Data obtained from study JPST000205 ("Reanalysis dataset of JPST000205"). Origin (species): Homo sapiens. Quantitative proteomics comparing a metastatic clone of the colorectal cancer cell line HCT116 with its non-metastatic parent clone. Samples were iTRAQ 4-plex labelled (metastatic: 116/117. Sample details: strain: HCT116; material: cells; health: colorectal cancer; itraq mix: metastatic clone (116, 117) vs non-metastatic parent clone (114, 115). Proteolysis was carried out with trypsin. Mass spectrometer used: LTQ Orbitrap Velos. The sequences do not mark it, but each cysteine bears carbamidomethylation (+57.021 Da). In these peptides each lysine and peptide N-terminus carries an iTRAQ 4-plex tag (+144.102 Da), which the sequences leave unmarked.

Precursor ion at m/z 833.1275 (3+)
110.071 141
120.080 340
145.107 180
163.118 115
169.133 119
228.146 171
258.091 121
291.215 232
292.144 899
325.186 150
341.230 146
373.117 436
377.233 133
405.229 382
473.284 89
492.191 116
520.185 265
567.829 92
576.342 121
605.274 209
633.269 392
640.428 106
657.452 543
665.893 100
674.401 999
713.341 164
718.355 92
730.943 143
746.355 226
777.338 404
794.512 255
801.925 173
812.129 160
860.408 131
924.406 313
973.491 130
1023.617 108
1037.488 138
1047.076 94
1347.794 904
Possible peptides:
* M[+15.9949]IPCDFLIPVQTQHPIRK 0.99
Molecular formula: C107[13C]6H185N29[15N]2O28S2
Monoisotopic mass: 2496.3589 Da
Precursor error: +0.7 ppm
Matched intensity: 88%
Bonds covered: 11 of 17
Species: Homo sapiens
Precursor neutral mass: 2496.361 Da
Labelled peaks:
| m/z | ion |
|---|---|
| 110.071 | immonium H |
| 120.080 | immonium F |
| 145.107 | whole tag |
| 258.091 | internal-PC |
| 291.215 | y1+ |
| 292.144 | b1+ |
| 325.186 | internal-PVQ |
| 341.230 | b2-CH4SO+ |
| 373.117 | internal-PCD |
| 377.233 | a2+ |
| 405.229 | b2+ |
| 520.185 | internal-PCDF |
| 567.829 | y8-NH3++ |
| 576.342 | y8++ |
| 633.269 | internal-PCDFL |
| 640.428 | y4-NH3+ |
| 657.452 | y4+ |
| 665.893 | y10-NH3++ |
| 674.401 | y10++ |
| 713.341 | b5-CH4SO+ |
| 730.943 | y11++ |
| 746.355 | internal-PCDFLI |
| 777.338 | b5+ |
| 794.512 | y5+ |
| 860.408 | b6-CH4SO+ |
| 924.406 | b6+ |
| 973.491 | b7-CH4SO+ |
| 1023.617 | y7+ |
| 1037.488 | b7+ |
| 1047.076 | y16++ |
| 1347.794 | y10+ |